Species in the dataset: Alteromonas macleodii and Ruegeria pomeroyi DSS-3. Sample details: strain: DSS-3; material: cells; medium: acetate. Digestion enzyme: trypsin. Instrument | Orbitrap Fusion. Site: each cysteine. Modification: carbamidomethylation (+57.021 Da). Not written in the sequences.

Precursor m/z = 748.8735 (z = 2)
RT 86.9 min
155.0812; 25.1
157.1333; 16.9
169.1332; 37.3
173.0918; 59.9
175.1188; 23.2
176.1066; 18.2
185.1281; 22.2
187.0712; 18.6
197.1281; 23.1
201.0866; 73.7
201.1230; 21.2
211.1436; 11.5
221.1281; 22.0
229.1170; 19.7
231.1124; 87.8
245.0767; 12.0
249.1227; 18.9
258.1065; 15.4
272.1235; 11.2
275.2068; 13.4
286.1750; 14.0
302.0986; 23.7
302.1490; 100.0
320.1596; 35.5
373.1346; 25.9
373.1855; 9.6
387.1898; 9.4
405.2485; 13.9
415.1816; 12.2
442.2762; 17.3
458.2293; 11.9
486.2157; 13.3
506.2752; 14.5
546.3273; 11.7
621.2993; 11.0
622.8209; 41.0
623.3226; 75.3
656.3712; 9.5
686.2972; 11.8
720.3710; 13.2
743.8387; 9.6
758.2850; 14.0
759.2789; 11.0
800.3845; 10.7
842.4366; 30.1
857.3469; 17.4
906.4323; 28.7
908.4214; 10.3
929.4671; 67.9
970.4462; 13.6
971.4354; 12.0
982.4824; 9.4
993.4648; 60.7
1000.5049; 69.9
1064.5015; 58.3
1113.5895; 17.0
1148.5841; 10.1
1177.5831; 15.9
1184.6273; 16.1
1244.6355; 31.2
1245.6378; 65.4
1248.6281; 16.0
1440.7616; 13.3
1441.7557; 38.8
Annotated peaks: 175.1188 is y1+ +R, 506.2752 is y4+ +M[Oxidation]LA, 621.2993 is y5+ +D, 720.3710 is y6+ +V, 906.4323 is y8+ +GE, 993.4648 is y9+ +S, 1064.5015 is y10+ +A, 1177.5831 is y11+ +L, 1248.6281 is y12+ +A, 249.1227 is b2+ +FT, 320.1596 is b3+ +A, 442.2762 is y4-CH4SO+, 656.3712 is y6-CH4SO+, 842.4366 is y8-CH4SO+, 929.4671 is y9-CH4SO+, 1000.5049 is y10-CH4SO+, 1113.5895 is y11-CH4SO+, 1184.6273 is y12-CH4SO+, 231.1124 is b2-H2O+, 302.1490 is b3-H2O+, 221.1281 is a2+, 286.1750 is int TAL
Candidate peptides:
- FTALASGEVDM[Oxidation]LAR | confident
Monoisotopic mass: 1495.7341 Da; Mass error: -1.1 ppm; Bonds covered: 9 of 13; Organism: Ruegeria pomeroyi; Observed mass: 1495.732 Da; Order not fixed by the main ion series: F1-T2, G7-E8, M11-A13